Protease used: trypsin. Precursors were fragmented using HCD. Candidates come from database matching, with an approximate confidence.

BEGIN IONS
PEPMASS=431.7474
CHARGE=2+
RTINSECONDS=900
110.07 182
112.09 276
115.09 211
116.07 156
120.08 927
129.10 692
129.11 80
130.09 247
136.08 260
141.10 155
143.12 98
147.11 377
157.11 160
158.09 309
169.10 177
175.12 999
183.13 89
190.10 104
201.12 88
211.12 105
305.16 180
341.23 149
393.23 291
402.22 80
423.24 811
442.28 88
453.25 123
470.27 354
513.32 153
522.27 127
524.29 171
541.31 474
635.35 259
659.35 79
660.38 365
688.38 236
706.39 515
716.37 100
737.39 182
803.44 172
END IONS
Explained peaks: 175.12 [y1 +R] | 393.23 [y3 +AF] | 522.27 [y4 +E] | 635.35 [y5 +L] | 706.39 [y6 +A] | 341.23 [b3 +RAL] | 470.27 [b4 +E] | 541.31 [b5 +A] | 688.38 [b6 +F] | 157.11 [y1-H2O] | 158.09 [y1-NH3] | 305.16 [y2-NH3] | 211.12 [b2-NH3] | 453.25 [b4-NH3] | 524.29 [b5-NH3] | 129.11 [a1] | 442.28 [a4] | 513.32 [a5] | 660.38 [a6] | 423.24 [precursor-NH3++] | 112.09 [imm. R-NH3] | 120.08 [imm. F]
Call: RALEAFR
Confidence: secure
Next best: nothing close
Chemical formula: C38H63N13O10 | Monoisotopic mass: 861.4821 Da | Matched intensity: 67%